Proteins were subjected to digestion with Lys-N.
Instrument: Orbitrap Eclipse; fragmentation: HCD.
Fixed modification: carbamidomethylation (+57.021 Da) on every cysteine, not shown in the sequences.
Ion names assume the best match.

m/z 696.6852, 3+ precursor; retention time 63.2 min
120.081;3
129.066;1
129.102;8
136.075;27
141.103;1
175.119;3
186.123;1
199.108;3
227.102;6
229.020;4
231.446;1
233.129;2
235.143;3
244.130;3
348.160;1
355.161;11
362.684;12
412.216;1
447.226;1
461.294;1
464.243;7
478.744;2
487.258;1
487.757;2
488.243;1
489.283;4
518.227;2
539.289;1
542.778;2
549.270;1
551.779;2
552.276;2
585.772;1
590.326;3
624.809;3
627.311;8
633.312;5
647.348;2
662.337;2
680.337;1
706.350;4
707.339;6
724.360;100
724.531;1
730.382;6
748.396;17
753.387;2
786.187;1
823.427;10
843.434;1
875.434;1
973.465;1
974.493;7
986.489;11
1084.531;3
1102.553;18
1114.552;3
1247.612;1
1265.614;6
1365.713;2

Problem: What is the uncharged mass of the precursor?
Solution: Take the m/z, subtract 1.00728, multiply what remains by 3, and you get 2087.034 Da.

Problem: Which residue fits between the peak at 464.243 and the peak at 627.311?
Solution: The gap comes to 163.068. The residue that fits is tyrosine (Y), residue mass 163.063.

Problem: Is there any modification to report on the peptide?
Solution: No reportable modification.

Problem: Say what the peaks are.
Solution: [(120.081, "immonium F"), (136.075, "immonium Y"), (175.119, "y1"), (199.108, "int(TP)"), (227.102, "int(PE)"), (355.161, "int(PEQ)"), (362.684, "y6^2+"), (412.216, "y7^2+"), (447.226, "y4-NH3"), (464.243, "y4"), (478.744, "b9-H2O^2+"), (487.757, "b9^2+"), (489.283, "b4"), (518.227, "int(PEQY)"), (542.778, "b10-H2O^2+"), (549.270, "y9-NH3^2+"), (551.779, "b10^2+"), (552.276, "b10^2+ isotope"), (590.326, "b5"), (627.311, "y5"), (633.312, "b11^2+"), (647.348, "b6"), (706.350, "y6-H2O"), (707.339, "y6-NH3"), (724.360, "y6"), (730.382, "b7-H2O"), (748.396, "b7"), (823.427, "y7"), (974.493, "b9"), (986.489, "y8"), (1084.531, "b10-H2O"), (1102.553, "b10"), (1114.552, "y9"), (1247.612, "b11-H2O"), (1265.614, "b11")]

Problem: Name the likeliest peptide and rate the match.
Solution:
1) KFNVTGTPEQYVPYSTTR (prob. 99%)